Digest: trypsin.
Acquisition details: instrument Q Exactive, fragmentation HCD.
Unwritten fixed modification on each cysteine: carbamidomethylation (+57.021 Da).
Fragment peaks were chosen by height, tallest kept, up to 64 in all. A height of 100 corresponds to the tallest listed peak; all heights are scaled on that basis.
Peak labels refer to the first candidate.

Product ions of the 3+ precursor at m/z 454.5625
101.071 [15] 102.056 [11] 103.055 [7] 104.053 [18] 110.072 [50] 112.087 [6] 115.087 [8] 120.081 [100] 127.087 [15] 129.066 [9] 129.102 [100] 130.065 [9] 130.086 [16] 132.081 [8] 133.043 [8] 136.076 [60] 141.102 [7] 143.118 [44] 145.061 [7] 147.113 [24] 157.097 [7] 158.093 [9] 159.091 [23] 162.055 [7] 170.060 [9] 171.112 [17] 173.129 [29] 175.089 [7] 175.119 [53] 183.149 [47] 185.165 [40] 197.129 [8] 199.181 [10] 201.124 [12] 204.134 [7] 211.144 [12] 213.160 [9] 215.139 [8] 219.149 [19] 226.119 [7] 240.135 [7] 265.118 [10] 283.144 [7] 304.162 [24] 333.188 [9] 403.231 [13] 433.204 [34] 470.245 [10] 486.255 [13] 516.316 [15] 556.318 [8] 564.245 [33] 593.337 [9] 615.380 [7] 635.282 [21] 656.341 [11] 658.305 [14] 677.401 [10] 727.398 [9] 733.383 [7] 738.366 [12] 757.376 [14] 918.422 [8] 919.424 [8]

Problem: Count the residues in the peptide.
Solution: 12 residues long.

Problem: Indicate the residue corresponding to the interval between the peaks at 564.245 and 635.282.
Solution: The observed gap, 71.037, agrees with the residue mass of alanine (A), 71.037.

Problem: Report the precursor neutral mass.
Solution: Take the m/z, subtract 1.00728, multiply what remains by 3, and you get 1360.666 Da.

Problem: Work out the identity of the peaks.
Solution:
175.119	y1 +R
304.162	y2 +E
433.204	y3 +E
564.245	y4 +M
635.282	y5 +A
486.255	b4
727.398	b7 +LGA
158.093	y1-NH3
102.056	immonium E
104.053	immonium M
112.087	immonium R-NH3

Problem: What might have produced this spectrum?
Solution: KIEDLGAAMEER (confident, 99%)